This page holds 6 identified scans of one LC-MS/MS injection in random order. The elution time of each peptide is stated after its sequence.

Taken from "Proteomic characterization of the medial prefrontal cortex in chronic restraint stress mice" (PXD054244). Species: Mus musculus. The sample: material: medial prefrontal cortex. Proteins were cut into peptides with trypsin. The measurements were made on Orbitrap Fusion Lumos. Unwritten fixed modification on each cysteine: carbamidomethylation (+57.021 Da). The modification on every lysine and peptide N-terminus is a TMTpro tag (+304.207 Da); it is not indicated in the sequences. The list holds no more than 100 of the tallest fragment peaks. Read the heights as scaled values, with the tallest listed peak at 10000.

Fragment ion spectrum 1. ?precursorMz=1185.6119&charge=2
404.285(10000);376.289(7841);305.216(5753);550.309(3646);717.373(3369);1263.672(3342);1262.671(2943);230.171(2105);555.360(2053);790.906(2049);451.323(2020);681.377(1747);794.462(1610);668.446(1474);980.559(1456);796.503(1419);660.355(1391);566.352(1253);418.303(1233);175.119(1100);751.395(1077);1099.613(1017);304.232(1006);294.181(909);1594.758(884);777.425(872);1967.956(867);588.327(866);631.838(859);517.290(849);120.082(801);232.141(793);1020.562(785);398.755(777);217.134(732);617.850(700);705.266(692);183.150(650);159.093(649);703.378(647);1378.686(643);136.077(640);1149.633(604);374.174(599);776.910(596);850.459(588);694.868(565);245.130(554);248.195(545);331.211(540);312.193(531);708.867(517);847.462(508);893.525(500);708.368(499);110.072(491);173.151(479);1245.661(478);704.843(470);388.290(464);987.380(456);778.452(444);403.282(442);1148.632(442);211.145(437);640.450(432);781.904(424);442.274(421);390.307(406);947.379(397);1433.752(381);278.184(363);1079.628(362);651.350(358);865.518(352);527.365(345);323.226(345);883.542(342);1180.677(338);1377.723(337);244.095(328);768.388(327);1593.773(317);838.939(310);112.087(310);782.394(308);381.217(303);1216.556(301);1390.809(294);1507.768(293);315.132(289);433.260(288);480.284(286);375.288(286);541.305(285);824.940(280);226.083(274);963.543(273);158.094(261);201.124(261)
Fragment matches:
  404.285 b1
  376.289 a1
  305.216 cleaved tag
  1263.672 y11 M+1
  1262.671 y11
  175.119 y1
  751.395 y6
  588.327 y5
  631.838 y11++
  517.290 y4
  120.082 immonium F
  232.141 y2
  1020.562 y9
  159.093 immonium W
  136.077 immonium Y
  1149.633 y10 M+1
  374.174 internal PFE
  850.459 y7
  331.211 y3
  1148.632 y10
  1593.773 y14
  112.087 immonium R-NH3
  963.543 y8
  158.094 y1-NH3
Proposed peptides:
1. VPFESEDNQGIVYAWVGR - near certain, 99%
Probable co-eluting peptide: LHLQSTDYGNFLANEASPLTVSVIDDK, charge 3, m/z 1185.97; its peaks: y1 451.323, b2 555.360, y2 566.352, b3 668.446, y3 681.377, y4 794.462, b4 796.503, y5 893.525, y6 980.559, y7 1079.628, b7 1099.613, y8 1180.677, y10 1390.809
Elution time: 53.8 minutes

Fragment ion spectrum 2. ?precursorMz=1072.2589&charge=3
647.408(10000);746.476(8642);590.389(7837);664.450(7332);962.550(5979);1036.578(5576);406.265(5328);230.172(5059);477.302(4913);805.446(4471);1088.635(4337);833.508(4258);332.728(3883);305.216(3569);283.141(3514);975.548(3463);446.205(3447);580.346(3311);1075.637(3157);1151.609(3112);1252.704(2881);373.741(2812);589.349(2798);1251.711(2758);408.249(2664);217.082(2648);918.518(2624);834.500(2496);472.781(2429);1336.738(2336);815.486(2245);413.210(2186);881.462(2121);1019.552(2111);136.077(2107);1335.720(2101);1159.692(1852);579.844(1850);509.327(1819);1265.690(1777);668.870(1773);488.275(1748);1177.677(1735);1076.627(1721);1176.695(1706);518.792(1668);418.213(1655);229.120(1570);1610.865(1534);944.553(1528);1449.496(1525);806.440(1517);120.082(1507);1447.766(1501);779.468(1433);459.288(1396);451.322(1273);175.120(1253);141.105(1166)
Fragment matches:
  647.408 b4
  746.476 b5
  590.389 b3
  664.450 y3
  962.550 b7
  1036.578 y6
  406.265 b1
  477.302 b2
  805.446 internal QEDK
  833.508 b6
  332.728 y3++
  305.216 cleaved tag
  1075.637 b8
  1151.609 y7
  217.082 internal SE
  815.486 b6-H2O
  1019.552 y6-NH3
  1335.720 y9
  1176.695 b9
  518.792 y6++
  229.120 internal DL
  1610.865 y11
  944.553 b7-H2O
  120.082 immonium F
  779.468 y4
  459.288 b2-H2O
  175.120 y1
Proposed peptides:
1. TALGVSELTVTDLFQAIDQEDKGR - near certain, 99%
Elution time: 59.1 minutes

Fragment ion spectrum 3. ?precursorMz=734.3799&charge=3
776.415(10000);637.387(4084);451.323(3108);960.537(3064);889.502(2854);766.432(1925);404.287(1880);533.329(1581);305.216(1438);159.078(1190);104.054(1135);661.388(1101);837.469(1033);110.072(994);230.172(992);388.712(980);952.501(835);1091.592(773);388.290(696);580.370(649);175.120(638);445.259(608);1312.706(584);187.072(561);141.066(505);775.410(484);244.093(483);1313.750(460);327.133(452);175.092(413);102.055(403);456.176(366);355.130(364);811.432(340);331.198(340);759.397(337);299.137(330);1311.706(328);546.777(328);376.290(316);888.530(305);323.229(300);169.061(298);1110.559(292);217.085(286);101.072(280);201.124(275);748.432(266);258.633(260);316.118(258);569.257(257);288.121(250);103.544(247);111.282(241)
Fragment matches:
  776.415 b4
  637.387 y3
  451.323 y1
  960.537 b6
  889.502 b5
  766.432 y4
  404.287 b1
  533.329 b2
  305.216 cleaved tag
  159.078 internal GT
  104.054 immonium M
  661.388 b3
  837.469 y5
  952.501 y6
  1091.592 b7
  580.370 y2
  187.072 internal DA
  141.066 internal GT-H2O
  244.093 internal QD
  102.055 immonium E
  759.397 b4-NH3
  546.777 y8-H2O++
  376.290 a1
  1110.559 y8
  217.085 internal TD
  101.072 immonium Q
  748.432 y4-H2O
  316.118 internal DAE
  288.121 internal TDA
Proposed peptides:
1. VEQDLAMGTDAEGEK - near certain, 99%
Elution time: 36.9 minutes

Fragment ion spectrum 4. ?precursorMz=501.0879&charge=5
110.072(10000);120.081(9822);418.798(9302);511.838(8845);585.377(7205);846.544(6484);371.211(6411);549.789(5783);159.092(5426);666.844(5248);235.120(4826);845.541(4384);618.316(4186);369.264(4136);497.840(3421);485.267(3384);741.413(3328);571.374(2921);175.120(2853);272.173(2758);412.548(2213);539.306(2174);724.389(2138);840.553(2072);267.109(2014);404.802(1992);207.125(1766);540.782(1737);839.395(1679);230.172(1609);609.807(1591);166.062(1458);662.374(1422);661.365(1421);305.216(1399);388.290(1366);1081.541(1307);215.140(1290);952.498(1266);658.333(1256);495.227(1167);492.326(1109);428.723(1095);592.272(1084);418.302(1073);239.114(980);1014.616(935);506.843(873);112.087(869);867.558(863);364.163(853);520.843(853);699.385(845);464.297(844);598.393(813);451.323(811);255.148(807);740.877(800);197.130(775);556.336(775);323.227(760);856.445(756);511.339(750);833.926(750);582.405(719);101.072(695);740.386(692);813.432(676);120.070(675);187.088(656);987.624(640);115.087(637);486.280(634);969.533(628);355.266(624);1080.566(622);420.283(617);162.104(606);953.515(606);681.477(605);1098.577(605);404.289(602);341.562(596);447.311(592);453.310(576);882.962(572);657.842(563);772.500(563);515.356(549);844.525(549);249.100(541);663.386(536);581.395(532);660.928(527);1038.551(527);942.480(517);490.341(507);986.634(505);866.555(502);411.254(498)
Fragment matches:
  110.072 immonium H
  120.081 immonium F
  418.798 b2++
  511.838 b3++
  585.377 b4++
  371.211 y7++
  549.789 y10++
  159.092 immonium W
  666.844 y12++
  235.120 internal PH
  618.316 y11++
  369.264 b1++
  485.267 y9++
  741.413 y7
  175.120 y1
  272.173 y2
  412.548 y11+++
  539.306 y5-NH3
  724.389 y7-NH3
  267.109 internal HE
  207.125 internal PH-CO
  540.782 y10-H2O++
  609.807 y11-NH3++
  305.216 cleaved tag
  1081.541 y10-NH3
  952.498 y9-NH3
  658.333 y12-NH3++
  428.723 y8++
  592.272 internal PHELD
  239.114 internal HE-CO
  112.087 immonium R-NH3
  364.163 internal PHE
  255.148 y2-NH3
  556.336 y5
  856.445 y8
  101.072 immonium Q
  740.386 y13++
  969.533 y9
  1080.566 y10-H2O
  1098.577 y10
  882.962 y15++
  657.842 y12-H2O++
  249.100 internal HE-H2O
  411.254 y3-NH3
Proposed peptides:
1. KVWFPHELDGQGARPR - near certain, 99%
Elution time: 31.9 minutes

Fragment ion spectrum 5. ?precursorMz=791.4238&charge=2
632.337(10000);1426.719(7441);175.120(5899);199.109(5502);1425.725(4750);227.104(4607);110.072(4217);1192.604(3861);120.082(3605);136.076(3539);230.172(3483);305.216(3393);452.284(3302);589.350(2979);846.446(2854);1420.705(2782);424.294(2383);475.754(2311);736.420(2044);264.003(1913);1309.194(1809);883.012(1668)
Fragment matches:
  632.337 y6
  175.120 y1
  110.072 immonium H
  120.082 immonium F
  305.216 cleaved tag
  452.284 b1
  589.350 b2
  846.446 y8
  424.294 a1
  475.754 b5++
  736.420 b3
Proposed peptides:
1. FHFVDLAGSER - near certain, 98%
Elution time: 40.4 minutes

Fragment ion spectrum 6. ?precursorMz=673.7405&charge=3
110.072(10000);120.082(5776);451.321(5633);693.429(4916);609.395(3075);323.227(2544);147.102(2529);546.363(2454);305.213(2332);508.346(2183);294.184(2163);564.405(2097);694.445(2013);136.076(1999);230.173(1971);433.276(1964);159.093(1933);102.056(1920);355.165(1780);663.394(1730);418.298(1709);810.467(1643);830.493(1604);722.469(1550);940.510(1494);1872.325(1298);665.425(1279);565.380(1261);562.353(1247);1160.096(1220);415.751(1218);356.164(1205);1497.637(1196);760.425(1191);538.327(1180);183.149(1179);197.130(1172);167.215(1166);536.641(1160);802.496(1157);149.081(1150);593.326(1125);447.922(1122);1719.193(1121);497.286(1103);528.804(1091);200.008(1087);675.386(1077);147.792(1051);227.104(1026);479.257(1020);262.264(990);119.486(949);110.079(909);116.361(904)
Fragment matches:
  110.072 immonium H
  120.082 immonium F
  451.321 y1
  693.429 b3
  609.395 y3
  546.363 b2
  508.346 y2
  433.276 b1
  102.056 immonium E
  355.165 internal PEQ
  830.493 b4
  722.469 y4
  665.425 a3
  415.751 b4++
  538.327 y7-NH3++
  802.496 a4
  528.804 b6++
  227.104 internal PE
Proposed peptides:
1. QLFHPEQLITGK - near certain, 99%
Elution time: 57.1 minutes